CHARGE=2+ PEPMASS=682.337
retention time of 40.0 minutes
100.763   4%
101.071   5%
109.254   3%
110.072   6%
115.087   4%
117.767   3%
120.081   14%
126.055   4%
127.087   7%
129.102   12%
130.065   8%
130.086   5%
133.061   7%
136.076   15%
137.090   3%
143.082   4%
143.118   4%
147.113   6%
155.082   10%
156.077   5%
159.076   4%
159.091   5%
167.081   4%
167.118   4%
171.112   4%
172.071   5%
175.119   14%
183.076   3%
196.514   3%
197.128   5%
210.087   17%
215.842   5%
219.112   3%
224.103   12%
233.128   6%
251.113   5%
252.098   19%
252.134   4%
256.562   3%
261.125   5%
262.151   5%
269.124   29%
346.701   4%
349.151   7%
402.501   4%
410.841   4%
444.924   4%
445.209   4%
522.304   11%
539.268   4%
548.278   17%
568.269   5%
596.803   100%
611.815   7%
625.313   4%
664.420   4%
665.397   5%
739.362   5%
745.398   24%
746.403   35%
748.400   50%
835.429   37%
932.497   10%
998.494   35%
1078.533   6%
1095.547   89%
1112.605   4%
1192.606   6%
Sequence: NGPPYSPEFISR [99%]
PTMs: none; Formula: C62H90N16O19; Matched intensity: 65%; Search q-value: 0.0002; Observed mass: 1362.659 Da; Order not fixed by the main ion series: P7-E8, F9-I10
Fragment assignments: y1 = 175.119; y2 = 262.151; y4 = 522.304; y6 = 748.400; y7 = 835.429; y8 = 998.494; y9 = 1095.547; y9++ = 548.278; y10 = 1192.606; y10++ = 596.803; y11++ = 625.313; b2 = 172.071; b3 = 269.124; y9-H2O++ = 539.268; b3-H2O = 251.113; b3-NH3 = 252.098; b4-NH3 = 349.151; internal-GP-CO = 127.087; internal-GP = 155.082; internal-PY-CO = 233.128; internal-GPP = 252.134; internal-PY = 261.125; internal-PPYS = 445.209; immonium F = 120.081; immonium Y = 136.076

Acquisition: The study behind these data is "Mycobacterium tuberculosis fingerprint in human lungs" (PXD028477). Organisms in this study: Homo sapiens and Mycobacterium tuberculosis H37Rv. The sample: material: exhaled breath condensate; extract: total protein, trypsin digest. Digestion protease: trypsin. Source instrument: Q Exactive HF-X.